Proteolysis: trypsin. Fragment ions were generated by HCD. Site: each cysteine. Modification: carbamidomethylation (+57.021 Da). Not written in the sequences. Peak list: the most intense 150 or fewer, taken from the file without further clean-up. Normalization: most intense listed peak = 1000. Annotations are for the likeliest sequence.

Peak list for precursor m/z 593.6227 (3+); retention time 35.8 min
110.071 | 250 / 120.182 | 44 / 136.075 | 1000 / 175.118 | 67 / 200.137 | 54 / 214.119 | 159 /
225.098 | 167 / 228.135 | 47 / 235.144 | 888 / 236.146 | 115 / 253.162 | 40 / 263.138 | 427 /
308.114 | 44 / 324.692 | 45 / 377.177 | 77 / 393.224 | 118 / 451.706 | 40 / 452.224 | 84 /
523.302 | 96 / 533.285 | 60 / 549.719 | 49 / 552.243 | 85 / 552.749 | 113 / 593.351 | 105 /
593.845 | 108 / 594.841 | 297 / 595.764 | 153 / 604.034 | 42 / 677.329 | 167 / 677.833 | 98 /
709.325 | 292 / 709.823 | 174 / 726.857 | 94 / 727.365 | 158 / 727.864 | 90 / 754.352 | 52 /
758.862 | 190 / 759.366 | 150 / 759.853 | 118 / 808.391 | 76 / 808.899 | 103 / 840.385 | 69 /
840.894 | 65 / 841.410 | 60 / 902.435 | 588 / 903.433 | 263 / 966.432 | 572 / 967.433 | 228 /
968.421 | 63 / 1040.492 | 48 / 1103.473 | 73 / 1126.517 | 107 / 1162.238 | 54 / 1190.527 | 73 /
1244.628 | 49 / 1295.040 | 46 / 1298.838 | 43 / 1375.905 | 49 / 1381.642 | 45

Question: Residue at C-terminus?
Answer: Arginine (R)

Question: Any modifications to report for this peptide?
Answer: Yes. Modification entry: oxidation on M10.

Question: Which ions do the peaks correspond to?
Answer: imm. H (110.071); imm. Y (136.075); y1 (175.118); int. NI-CO (200.137); int. VN (214.119); int. SH (225.098); int. NI (228.135); a2 (235.144); a2 isotope (236.146); b2 (263.138); y3 (393.224); int. NISH (452.224); y9 2+ (552.243); y9 2+ isotope (552.749); y10 2+ (595.764); y12-CH4SO 2+ (677.329); y12-CH4SO 2+ isotope (677.833); y12 2+ (709.325); y12 2+ isotope (709.823); y6 (754.352); y13 2+ (758.862); y13 2+ isotope (759.366); y14-CH4SO 2+ (808.391); y14-CH4SO 2+ isotope (808.899); y14 2+ (840.385); y14 2+ isotope (840.894); y8-CH4SO (902.435); y8-CH4SO isotope (903.433); y8 (966.432); y8 isotope (967.433); y10-CH4SO (1126.517); y10 (1190.527)

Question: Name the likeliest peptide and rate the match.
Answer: VYVNISHPDM(+15.99)VDFAR (99%)

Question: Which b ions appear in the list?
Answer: b2.

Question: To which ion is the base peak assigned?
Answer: The identity of the m/z 136.075 peak is imm. Y: the immonium ion of tyrosine.